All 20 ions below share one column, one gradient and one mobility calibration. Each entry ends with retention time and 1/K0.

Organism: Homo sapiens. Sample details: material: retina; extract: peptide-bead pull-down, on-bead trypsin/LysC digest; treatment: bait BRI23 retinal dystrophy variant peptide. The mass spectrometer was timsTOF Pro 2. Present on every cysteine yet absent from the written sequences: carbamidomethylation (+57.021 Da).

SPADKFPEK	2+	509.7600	8.8	0.808
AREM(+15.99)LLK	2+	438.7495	13.2	0.832
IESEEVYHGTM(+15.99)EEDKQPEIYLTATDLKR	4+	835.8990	28.8	1.053
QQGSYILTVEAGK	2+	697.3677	24.5	0.993
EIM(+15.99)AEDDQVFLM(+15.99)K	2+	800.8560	33.7	1.053
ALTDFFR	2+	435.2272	33.2	0.777
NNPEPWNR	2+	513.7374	13.9	0.818
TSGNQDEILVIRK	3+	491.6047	19.1	0.772
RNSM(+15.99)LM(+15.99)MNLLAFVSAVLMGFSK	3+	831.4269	42.5	1.090
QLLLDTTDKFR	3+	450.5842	26.1	0.803
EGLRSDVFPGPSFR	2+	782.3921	32.8	1.038
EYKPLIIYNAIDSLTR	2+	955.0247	41.5	1.187
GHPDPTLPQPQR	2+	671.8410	12.6	0.945
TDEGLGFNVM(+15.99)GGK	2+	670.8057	28.6	0.954
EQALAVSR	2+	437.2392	9.8	0.785
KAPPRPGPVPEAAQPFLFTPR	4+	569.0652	32.1	0.926
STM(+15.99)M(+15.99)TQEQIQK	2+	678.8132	12.5	0.958
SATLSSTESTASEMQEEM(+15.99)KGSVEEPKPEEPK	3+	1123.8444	26.6	1.199
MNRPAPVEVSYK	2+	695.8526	14.6	0.968
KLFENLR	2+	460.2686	16.4	0.820